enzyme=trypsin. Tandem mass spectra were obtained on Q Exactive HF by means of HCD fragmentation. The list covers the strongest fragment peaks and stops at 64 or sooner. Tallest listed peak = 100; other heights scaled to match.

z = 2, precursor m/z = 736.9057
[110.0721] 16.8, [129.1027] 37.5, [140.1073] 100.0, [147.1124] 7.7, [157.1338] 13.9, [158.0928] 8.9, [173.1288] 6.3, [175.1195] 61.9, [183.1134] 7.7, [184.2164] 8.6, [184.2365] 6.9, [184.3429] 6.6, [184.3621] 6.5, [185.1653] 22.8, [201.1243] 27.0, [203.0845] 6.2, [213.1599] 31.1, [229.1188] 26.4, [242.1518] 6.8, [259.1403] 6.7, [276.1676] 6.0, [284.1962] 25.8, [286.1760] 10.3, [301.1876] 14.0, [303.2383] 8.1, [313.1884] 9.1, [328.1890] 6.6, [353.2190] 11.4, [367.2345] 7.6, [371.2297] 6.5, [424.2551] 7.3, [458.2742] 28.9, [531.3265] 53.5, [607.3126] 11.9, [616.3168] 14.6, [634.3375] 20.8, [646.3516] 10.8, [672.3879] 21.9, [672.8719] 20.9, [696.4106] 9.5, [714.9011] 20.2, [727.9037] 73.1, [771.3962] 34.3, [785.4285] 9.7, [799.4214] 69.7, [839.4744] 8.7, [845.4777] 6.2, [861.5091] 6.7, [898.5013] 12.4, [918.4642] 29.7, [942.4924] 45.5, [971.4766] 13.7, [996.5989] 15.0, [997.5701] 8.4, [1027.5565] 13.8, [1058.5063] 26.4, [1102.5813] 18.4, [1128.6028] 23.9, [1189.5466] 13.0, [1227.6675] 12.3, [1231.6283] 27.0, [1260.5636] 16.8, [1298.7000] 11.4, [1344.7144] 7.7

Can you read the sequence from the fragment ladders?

Precursor (2+) at m/z 736.9057: neutral mass 1471.797 Da.

y series, C-terminal end first, starting from the mass of water plus a proton (19.018):
y1 175.1195: +156.1017 = R
y? 634.3375: +459.2180 = a gap, left open
y? 771.3962: +137.0587 = H
y? 918.4642: +147.0680 = F
y? 1102.5813: +184.1171 = maybe A + L/I; order not shown
y? 1231.6283: +129.0470 = E
y? 1344.7144: +113.0861 = L/I
Step from the final y ion to the whole peptide (MH+): 128.09 = K

Reading from the N-terminal end, the b series starts at a proton (1.007):
b? 371.2297: +370.2224 = a gap, left open
b? 839.4744: +468.2447 = a gap, left open
b? 1298.7000: +459.2256 = a gap, left open
Last b ion to MH+ minus water: 156.09 = R

Partial sequence: KLE(184.1171 Da)FH(459.2256 Da)R. L is written for L/I.

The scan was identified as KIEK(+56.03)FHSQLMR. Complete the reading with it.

184.1171: K(+56.03), 184.121 by calculation
459.2256: SQLM, 459.215 by calculation
Peptide mass: 1471.797 Da (calculated).

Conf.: fairly confident, 90%
Peak annotations: 175.1195 [y1], 634.3375 [y5], 771.3962 [y6], 918.4642 [y7], 1102.5813 [y8], 1231.6283 [y9], 616.3168 [y9++], 1344.7144 [y10], 371.2297 [b3], 839.4744 [b6], 1298.7000 [b10], 158.0928 [y1-NH3], 607.3126 [y9-H2O++], 353.2190 [b3-H2O], 727.9037 [precursor-H2O++], 110.0721 [imm H]